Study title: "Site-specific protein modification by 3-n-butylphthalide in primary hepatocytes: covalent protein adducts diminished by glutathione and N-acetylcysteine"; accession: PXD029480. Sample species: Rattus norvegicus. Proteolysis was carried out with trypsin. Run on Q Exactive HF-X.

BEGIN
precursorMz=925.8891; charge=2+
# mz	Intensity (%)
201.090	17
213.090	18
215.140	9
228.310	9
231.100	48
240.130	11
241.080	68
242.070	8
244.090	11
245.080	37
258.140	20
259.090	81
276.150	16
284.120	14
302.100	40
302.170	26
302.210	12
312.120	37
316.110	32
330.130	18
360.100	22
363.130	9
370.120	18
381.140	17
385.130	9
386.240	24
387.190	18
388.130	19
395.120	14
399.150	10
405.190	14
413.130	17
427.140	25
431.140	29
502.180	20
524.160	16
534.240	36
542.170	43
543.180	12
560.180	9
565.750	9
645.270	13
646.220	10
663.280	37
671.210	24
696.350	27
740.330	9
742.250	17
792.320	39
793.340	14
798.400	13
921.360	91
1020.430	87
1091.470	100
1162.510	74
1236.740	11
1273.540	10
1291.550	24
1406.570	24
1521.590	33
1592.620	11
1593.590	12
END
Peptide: EEEKNKGDEEEEEEK (90%)
Bond coverage: 8 of 14
Taxon: Rattus norvegicus
Observed mass: 1849.764 Da
Residues the ladder does not order: K4-D8, E14-K15
Peak assignments:
921.360: y7
259.090: b2
241.080: b2-H2O
231.100: a2
792.320: y6
663.280: y5
534.240: y4
431.140: internal GDEE
258.140: y2-H2O
388.130: b3
370.120: b3-H2O
387.190: y3-H2O
276.150: y2
405.190: y3
645.270: y5-H2O